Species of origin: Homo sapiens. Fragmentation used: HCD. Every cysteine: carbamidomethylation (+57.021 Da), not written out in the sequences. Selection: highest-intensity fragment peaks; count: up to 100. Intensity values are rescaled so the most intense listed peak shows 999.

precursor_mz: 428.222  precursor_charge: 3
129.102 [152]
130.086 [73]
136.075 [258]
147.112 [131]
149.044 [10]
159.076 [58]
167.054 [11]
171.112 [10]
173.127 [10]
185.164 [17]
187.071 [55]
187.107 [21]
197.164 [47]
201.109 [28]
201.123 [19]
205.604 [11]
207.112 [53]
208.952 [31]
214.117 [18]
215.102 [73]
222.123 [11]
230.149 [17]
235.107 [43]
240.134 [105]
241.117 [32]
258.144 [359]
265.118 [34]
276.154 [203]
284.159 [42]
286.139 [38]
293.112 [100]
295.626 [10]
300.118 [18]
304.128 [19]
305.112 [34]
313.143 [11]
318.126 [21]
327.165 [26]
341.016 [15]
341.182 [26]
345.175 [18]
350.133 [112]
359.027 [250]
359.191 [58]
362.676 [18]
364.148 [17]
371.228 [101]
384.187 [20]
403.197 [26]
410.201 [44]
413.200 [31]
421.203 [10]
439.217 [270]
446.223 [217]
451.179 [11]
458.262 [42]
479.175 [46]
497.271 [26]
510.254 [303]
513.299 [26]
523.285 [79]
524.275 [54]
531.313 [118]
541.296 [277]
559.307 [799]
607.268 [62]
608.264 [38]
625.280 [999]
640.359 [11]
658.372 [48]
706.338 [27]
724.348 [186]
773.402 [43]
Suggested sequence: KETSLVDAYEK
Match probability: 99%
Close rivals: none
Modifications: none | Backbone bonds with an ion: 9 of 10 | Protein match: Dihydropyrimidinase-related protein 5 (DPYSL5, Q9BPU6) | Neutral mass: 1281.644 Da | Order not shown by the fragments: K1-E2
What each peak is: 147.112 -> y1 +K; 276.154 -> y2 +E; 439.217 -> y3 +Y; 510.254 -> y4 +A; 625.280 -> y5 +D; 313.143 -> y5++; 724.348 -> y6 +V; 362.676 -> y6++; 258.144 -> b2 +KE; 359.191 -> b3 +T; 446.223 -> b4 +S; 559.307 -> b5 +L; 658.372 -> b6 +V; 773.402 -> b7 +D; 129.102 -> y1-H2O; 130.086 -> y1-NH3; 421.203 -> y3-H2O; 607.268 -> y5-H2O; 706.338 -> y6-H2O; 240.134 -> b2-H2O; 241.117 -> b2-NH3; 341.182 -> b3-H2O; 215.102 -> b4-NH3++; 541.296 -> b5-H2O; 640.359 -> b6-H2O; 230.149 -> a2; 531.313 -> a5; 159.076 -> internal-DA-CO; 173.127 -> internal-SL-CO; 187.071 -> internal-DA; 201.123 -> internal-SL; 207.112 -> internal-AY-CO; 235.107 -> internal-AY; 265.118 -> internal-YE-CO; 286.139 -> internal-VDA; 293.112 -> internal-YE; 300.118 -> internal-ETS-H2O; 318.126 -> internal-ETS; 350.133 -> internal-DAY; 364.148 -> internal-AYE; 479.175 -> internal-DAYE; 136.075 -> immonium Y